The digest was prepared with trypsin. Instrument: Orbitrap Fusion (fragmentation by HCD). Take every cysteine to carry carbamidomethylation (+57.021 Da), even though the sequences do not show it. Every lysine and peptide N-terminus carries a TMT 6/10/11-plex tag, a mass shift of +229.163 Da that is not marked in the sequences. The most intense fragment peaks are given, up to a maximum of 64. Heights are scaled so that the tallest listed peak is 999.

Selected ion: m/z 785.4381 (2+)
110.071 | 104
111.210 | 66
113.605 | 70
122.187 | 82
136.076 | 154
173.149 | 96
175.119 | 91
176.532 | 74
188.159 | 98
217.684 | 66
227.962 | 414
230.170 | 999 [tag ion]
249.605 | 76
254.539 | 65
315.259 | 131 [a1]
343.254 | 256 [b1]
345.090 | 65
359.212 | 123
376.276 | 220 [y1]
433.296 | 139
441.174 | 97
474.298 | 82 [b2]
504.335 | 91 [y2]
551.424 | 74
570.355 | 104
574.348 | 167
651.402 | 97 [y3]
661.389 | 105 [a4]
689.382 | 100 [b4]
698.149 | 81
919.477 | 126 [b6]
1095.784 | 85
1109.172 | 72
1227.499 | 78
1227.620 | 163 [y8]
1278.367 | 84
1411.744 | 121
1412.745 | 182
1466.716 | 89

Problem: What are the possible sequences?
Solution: LMNTTEFQK, 99%

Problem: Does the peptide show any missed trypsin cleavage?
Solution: Count: 0.

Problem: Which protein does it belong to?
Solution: Nucleoprotein TPR (Mgtor, A1Z8P9), residues 712 to 720; number of other genes with the same peptide: 1.